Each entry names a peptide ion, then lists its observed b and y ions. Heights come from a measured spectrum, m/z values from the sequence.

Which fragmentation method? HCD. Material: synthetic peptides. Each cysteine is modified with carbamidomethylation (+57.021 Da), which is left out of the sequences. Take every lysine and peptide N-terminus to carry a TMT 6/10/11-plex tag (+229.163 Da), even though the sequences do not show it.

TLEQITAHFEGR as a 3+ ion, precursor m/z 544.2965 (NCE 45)
175.119|16% [y1] 232.140|35% [y2] 323.159|14% [y5(2+)] 331.218|44% [b1] 358.677|1% [y6(2+)] 361.183|14% [y3] 444.302|62% [b2] 508.251|41% [y4] 573.345|100% [b3] 645.310|18% [y5]
701.403|55% [b4] 716.347|16% [y6] 814.487|6% [b5] 817.395|15% [y7] 915.535|3% [b6] 930.479|3% [y8]

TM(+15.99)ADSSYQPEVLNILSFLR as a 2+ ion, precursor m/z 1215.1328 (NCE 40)
175.119|36% [y1] 288.203|7% [y2] 331.218|42% [b1] 435.271|10% [y3] 478.253|8% [b2] 522.303|18% [y4] 549.290|3% [b3] 635.388|15% [y5] 664.317|16% [b4] 748.472|10% [y6]
751.349|6% [b5] 838.381|10% [b6] 862.515|15% [y7] 975.599|20% [y8] 1001.445|11% [b7] 1074.667|29% [y9] 1129.503|29% [b8] 1203.710|7% [y10] 1300.762|100% [y11] 1355.599|3% [b10]
1428.821|22% [y12] 1454.667|2% [b11] 1591.884|22% [y13] 1678.916|16% [y14] 1765.948|48% [y15] 1880.975|8% [y16] 1952.012|9% [y17]

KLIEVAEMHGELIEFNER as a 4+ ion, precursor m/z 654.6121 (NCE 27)
175.119|10% [y1] 294.218|4% [b1(2+)] 350.760|4% [b2(2+)] 407.302|6% [b3(2+)] 418.204|6% [y3] 503.967|33% [b9(3+)] 521.357|4% [b5(2+)] 522.974|34% [b10(3+)] 556.876|7% [b6(2+)] 565.273|14% [y4]
565.988|97% [b11(3+)] 603.683|80% [b12(3+)] 621.397|100% [b7(2+)] 622.307|16% [y10(2+)] 641.378|35% [b13(3+)] 684.392|29% [b14(3+)] 686.917|52% [b8(2+)] 694.315|41% [y5] 733.415|4% [b15(3+)] 755.447|5% [b9(2+)]
807.400|37% [y6] 901.923|5% [y15(2+)] 920.484|15% [y7] 1049.526|8% [y8] 1106.548|27% [y9]

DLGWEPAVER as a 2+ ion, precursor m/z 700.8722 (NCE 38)
175.119|30% [y1] 304.162|3% [y2] 345.197|26% [b1] 458.281|8% [b2] 515.303|14% [b3] 571.320|36% [y5] 701.382|100% [b4] 830.425|35% [b5] 886.442|3% [y7] 927.477|3% [b6]
943.463|11% [y8] 998.514|10% [b7] 1056.547|18% [y9] 1097.583|2% [b8]

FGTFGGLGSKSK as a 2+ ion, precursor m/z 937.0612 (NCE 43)
376.276|78% [y1] 377.239|100% [b1] 434.260|88% [b2] 463.308|75% [y2] 535.308|82% [b3] 567.866|5% [y7(2+)] 596.377|7% [y8(2+)] 682.376|25% [b4] 739.398|37% [b5] 796.419|51% [b6]
820.566|23% [y3] 907.598|12% [y4] 909.503|22% [b7] 964.619|40% [y5] 966.525|15% [b8] 1053.557|14% [b9] 1077.703|7% [y6] 1134.725|12% [y7] 1191.746|21% [y8] 1338.815|15% [y9]
1496.884|8% [y11] 1497.847|7% [b11]

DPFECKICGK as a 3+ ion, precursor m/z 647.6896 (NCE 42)
345.197|100% [b1] 376.276|15% [y1] 433.297|21% [y2] 442.250|6% [b2] 589.318|9% [b3] 593.328|39% [y3] 612.354|8% [y6(2+)] 618.328|7% [b6(2+)] 676.875|4% [y7(2+)] 706.412|21% [y4]
718.361|12% [b4] 750.409|6% [y8(2+)] 798.936|24% [y9(2+)] 878.392|5% [b5]

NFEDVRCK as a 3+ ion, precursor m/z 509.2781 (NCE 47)
268.657|3% [y2(2+)] 344.213|77% [b1] 346.707|6% [y3(2+)] 376.276|43% [y1] 396.242|100% [y4(2+)] 491.282|37% [b2] 536.306|68% [y2] 620.324|40% [b3] 735.351|73% [b4] 834.419|5% [b5]

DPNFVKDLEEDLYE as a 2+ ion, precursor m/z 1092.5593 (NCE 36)
148.060|1% [y1] 311.124|6% [y2] 345.197|100% [b1] 442.250|2% [b2] 556.293|7% [b3] 637.861|47% [b7(2+)] 694.403|9% [b8(2+)] 703.361|11% [b4] 758.924|15% [b9(2+)] 802.430|9% [b5]
823.445|9% [b10(2+)] 871.938|4% [y12(2+)] 880.959|71% [b11(2+)] 937.501|11% [b12(2+)] 1019.033|3% [b13(2+)] 1274.714|1% [b7] 1382.689|2% [y9]

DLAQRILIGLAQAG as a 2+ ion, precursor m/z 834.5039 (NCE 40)
147.076|8% [y2] 275.135|7% [y3] 345.197|71% [b1] 458.281|25% [b2] 506.319|23% [y10(2+)] 520.327|39% [b7(2+)] 529.318|38% [b3] 576.869|26% [b8(2+)] 605.379|100% [b9(2+)] 657.377|21% [b4]
661.922|71% [b10(2+)] 662.409|34% [y13(2+)] 697.440|50% [b11(2+)] 742.446|2% [y8] 761.469|37% [b12(2+)] 796.988|3% [b13(2+)] 813.478|11% [b5] 926.562|4% [b6] 1011.631|14% [y10] 1039.646|11% [b7]
1139.690|6% [y11] 1152.730|5% [b8] 1209.752|18% [b9] 1210.727|17% [y12] 1322.836|7% [b10] 1323.811|34% [y13] 1393.873|9% [b11]

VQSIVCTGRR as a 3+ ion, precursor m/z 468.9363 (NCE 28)
166.114|2% [y2(2+)] 175.119|78% [y1] 194.624|2% [y3(2+)] 245.148|9% [y4(2+)] 325.164|10% [y5(2+)] 329.239|14% [b1] 331.220|4% [y2] 374.698|12% [y6(2+)] 388.242|8% [y3] 431.240|5% [y7(2+)]
457.297|34% [b2] 474.756|6% [y8(2+)] 489.289|15% [y4] 538.785|19% [y9(2+)] 544.329|100% [b3] 615.845|23% [b9(2+)] 649.320|20% [y5] 657.413|59% [b4] 748.388|10% [y6] 756.482|19% [b5]
916.512|3% [b6]

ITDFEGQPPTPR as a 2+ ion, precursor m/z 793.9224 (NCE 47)
175.119|27% [y1] 272.172|42% [y2] 343.254|45% [b1] 373.219|2% [y3] 444.302|16% [b2] 470.272|8% [y4] 559.329|100% [b3] 567.325|39% [y5] 695.383|3% [y6] 706.397|29% [b4]
752.405|18% [y7] 835.440|22% [b5] 881.448|2% [y8] 892.461|13% [b6] 1020.520|8% [b7] 1028.516|14% [y9] 1244.591|3% [y11]

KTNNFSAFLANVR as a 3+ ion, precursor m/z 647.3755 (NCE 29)
175.119|39% [y1] 344.742|6% [b2(2+)] 401.763|27% [b3(2+)] 458.784|57% [b4(2+)] 459.267|20% [y4] 532.319|76% [b5(2+)] 572.352|17% [y5] 575.835|67% [b6(2+)] 611.353|82% [b7(2+)] 684.887|100% [b8(2+)]
719.420|34% [y6] 741.429|67% [b9(2+)] 776.948|57% [b10(2+)] 790.457|35% [y7] 833.969|68% [b11(2+)] 877.489|53% [y8] 883.504|28% [b12(2+)] 1024.557|20% [y9] 1138.600|9% [y10] 1353.691|8% [y12]

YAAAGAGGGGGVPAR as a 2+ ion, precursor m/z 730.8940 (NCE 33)
175.119|45% [y1] 343.209|38% [y3] 393.234|100% [b1] 464.271|80% [b2] 499.299|3% [y5] 535.308|72% [b3] 556.320|4% [y6] 606.345|52% [b4] 613.342|7% [y7] 663.366|26% [b5]
670.363|11% [y8] 727.385|34% [y9] 734.403|30% [b6] 791.425|13% [b7] 798.422|17% [y10] 848.446|8% [b8] 855.443|61% [y11] 905.468|7% [b9] 926.480|53% [y12] 962.489|6% [b10]
997.517|52% [y13] 1019.511|34% [b11] 1068.554|71% [y14] 1118.579|43% [b12] 1286.669|6% [b14]

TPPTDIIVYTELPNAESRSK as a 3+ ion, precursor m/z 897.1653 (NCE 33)
331.218|100% [b1] 353.724|18% [y4(2+)] 376.276|9% [y1] 559.312|36% [y8(2+)] 615.854|36% [y9(2+)] 730.899|9% [y11(2+)] 741.398|27% [b5] 812.431|18% [y12(2+)] 854.482|18% [b6] 861.965|18% [y13(2+)]
918.507|9% [y14(2+)] 967.566|18% [b7] 975.049|18% [y15(2+)] 1066.635|9% [b8] 1117.616|36% [y8] 1180.139|64% [y19(2+)] 1230.700|9% [y9]